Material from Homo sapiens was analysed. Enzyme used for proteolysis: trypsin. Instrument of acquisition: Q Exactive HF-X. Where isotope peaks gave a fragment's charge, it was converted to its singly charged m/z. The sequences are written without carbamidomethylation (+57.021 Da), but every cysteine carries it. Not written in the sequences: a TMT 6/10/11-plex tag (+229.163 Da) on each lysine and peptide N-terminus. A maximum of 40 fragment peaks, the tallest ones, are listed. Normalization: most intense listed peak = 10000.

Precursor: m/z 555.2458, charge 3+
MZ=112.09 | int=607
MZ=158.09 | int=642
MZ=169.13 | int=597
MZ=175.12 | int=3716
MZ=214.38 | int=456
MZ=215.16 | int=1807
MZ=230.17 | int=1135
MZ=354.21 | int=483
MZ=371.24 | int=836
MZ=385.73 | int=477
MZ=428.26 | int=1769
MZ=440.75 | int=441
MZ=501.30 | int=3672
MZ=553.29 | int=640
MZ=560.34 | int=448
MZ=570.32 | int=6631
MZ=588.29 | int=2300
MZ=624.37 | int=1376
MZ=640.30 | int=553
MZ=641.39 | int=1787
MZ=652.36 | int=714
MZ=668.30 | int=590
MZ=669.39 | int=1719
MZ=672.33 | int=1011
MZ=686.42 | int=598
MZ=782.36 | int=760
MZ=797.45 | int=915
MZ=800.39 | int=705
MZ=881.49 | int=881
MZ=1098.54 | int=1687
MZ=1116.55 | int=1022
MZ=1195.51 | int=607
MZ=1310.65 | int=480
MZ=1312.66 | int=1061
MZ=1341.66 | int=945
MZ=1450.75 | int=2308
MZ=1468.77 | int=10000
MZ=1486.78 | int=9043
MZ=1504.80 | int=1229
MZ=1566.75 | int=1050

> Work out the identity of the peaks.
175.12 -> y1 +R, 371.24 -> y3 +PV, 428.26 -> y4 +G, 588.29 -> y5 +C, 501.30 -> b2 +RD, 668.30 -> b3 +S(ph), 158.09 -> y1-NH3, 354.21 -> y3-NH3, 570.32 -> b3-H3PO4, 669.39 -> b4-H3PO4, 797.45 -> b5-H3PO4, 1195.51 -> b8-H3PO4, 640.30 -> a3, 112.09 -> R-NH3 immonium, 230.17 -> tag ion

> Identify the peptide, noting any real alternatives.
RDS(ph)VQT(ph)CGPVR (confidence 99%)

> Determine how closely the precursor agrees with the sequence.
Computed m/z 555.2457, giving +0.2 ppm error.